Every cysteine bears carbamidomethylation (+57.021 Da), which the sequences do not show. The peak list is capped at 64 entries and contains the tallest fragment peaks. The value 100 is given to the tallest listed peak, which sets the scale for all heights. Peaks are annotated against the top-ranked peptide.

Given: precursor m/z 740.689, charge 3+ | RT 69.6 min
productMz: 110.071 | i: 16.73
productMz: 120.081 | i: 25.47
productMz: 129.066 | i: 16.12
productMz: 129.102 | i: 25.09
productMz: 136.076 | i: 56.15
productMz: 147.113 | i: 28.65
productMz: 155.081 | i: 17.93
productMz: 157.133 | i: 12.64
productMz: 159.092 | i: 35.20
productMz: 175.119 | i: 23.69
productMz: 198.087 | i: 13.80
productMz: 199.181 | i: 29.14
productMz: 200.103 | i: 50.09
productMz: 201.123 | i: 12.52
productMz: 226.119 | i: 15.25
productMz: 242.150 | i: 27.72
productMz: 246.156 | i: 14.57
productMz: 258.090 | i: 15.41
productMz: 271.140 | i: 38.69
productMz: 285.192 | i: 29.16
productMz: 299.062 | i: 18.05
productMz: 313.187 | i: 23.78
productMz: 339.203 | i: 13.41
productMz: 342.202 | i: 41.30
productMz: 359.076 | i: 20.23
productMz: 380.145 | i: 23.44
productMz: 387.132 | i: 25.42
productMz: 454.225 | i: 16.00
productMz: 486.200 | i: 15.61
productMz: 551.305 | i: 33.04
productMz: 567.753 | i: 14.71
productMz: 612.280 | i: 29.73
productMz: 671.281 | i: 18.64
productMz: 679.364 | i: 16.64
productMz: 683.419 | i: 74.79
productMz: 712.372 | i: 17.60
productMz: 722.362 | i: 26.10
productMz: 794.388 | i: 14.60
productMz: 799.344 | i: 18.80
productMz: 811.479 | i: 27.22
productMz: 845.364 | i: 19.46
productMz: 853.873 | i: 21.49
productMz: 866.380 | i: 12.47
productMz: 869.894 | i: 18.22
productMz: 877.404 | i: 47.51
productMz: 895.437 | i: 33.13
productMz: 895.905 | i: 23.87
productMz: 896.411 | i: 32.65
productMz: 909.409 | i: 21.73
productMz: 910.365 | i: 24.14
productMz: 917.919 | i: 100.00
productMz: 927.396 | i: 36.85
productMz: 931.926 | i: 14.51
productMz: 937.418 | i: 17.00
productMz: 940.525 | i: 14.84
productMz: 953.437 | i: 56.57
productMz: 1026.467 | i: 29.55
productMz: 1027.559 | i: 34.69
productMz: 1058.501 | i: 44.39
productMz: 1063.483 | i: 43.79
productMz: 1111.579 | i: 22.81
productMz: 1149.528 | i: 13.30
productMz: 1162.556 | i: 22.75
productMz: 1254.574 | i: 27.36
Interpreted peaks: 175.119 is y1, 246.156 is y2, 551.305 is y5, 679.364 is y6, 794.388 is y7, 895.437 is y8, 1058.501 is y9, 877.404 is b7, 1063.483 is b8, 1162.556 is b9, 380.145 is internal YTD, 110.071 is immonium H, 120.081 is immonium F, 136.076 is immonium Y, 159.092 is immonium W
Best candidate: VSREEFEWVYTDQPHAAR (prob. 0.99)
Formula: C99H142N28O31 | Backbone bonds with an ion: 9 of 17 | Organism: Mus musculus | Measured neutral mass: 2219.045 Da

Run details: Species sampled: Mus musculus. Conditions of this sample: strain: Min6; material: pancreatic beta cell line cells; treatment: anti-Flag pull-down; extract: Flag immunoprecipitation eluate. The protein sample was treated with trypsin for digestion. How were the spectra acquired? On Orbitrap Fusion Lumos, using HCD.